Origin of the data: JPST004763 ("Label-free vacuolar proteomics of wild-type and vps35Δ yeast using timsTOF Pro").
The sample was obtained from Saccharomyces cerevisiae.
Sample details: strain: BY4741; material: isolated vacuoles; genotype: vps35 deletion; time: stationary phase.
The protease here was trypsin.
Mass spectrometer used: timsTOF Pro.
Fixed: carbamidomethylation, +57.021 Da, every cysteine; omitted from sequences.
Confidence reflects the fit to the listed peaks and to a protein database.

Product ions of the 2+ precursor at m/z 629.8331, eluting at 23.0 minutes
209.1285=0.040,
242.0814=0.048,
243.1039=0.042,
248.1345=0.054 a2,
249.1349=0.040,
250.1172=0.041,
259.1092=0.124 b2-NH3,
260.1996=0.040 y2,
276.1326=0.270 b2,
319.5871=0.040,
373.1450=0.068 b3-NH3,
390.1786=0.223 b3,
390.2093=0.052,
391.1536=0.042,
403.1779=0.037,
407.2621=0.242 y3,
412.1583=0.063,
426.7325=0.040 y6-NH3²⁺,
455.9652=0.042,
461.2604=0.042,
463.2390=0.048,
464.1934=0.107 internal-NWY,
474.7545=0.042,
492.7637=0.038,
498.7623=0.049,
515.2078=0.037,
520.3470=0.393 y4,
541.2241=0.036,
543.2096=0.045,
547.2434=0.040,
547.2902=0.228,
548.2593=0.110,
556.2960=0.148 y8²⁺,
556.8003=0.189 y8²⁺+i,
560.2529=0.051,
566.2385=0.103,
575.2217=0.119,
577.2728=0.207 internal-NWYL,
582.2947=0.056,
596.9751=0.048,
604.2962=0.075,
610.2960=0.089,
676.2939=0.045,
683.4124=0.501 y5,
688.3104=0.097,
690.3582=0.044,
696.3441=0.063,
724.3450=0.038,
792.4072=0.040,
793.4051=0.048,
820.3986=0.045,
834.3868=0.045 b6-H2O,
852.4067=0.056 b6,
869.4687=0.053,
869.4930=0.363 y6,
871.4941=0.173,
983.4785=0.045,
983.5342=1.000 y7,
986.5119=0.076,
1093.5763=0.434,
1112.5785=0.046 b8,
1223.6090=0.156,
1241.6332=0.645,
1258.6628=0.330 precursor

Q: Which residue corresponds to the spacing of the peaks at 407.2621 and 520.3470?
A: Delta = 113.0849; match: leucine or isoleucine (L/I) (residue mass 113.0841).

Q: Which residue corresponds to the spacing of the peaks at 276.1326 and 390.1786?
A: The spacing of 114.0460 matches asparagine (N), whose residue mass is 114.0429.

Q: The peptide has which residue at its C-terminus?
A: Lysine [K].

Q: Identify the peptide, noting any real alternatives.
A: FQNWYLFIK
Confidence: 0.99
Close rivals: none

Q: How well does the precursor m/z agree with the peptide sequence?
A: The computed m/z is 629.8346; the error is therefore -2.4 ppm.

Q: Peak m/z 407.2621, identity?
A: mz=407.2621; ion=y3; description=the last 3 residues (FIK), charge 1+

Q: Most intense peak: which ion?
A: The signal at m/z 983.5342 is annotated y7: the last 7 residues (NWYLFIK), charge 1+.

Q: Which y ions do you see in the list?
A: y2, y3, y4, y5, y6, y7 and y8.